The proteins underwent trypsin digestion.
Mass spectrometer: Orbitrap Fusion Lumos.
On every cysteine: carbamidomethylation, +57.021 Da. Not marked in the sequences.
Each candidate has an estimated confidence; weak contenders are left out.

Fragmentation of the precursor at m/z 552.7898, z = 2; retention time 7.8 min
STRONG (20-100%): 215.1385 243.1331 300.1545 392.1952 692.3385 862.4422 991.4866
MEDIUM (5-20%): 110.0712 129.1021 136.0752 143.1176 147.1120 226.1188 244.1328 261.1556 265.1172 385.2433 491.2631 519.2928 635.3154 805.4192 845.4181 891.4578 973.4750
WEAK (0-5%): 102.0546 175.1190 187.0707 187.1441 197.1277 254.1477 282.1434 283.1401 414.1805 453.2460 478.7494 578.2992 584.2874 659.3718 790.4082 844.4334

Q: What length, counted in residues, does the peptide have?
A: It has 11 residues.

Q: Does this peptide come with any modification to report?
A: The answer is no.

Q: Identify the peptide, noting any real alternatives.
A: IEGLGGSVMNK (prob. 0.99)

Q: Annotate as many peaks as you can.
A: [(862.44, "y9"), (215.14, "a2"), (692.34, "y7"), (300.15, "b3"), (243.13, "b2"), (991.49, "y10"), (392.20, "y3"), (261.16, "y2"), (129.10, "y1-H2O"), (973.48, "y10-H2O"), (635.32, "y6"), (805.42, "y8"), (491.26, "y4"), (845.42, "y9-NH3"), (147.11, "y1"), (578.30, "y5"), (102.05, "immonium E"), (282.14, "b3-H2O"), (187.07, "int(EG)")]

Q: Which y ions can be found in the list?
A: y1, y2, y3, y4, y5, y6, y7, y8, y9 and y10.

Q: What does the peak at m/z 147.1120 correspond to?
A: Peak at m/z 147.1120, assigned y1: the last residue (K), charge 1+.

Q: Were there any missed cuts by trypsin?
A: There are none.

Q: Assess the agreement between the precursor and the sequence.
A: The error is +0.5 ppm, given a calculated m/z of 552.7895.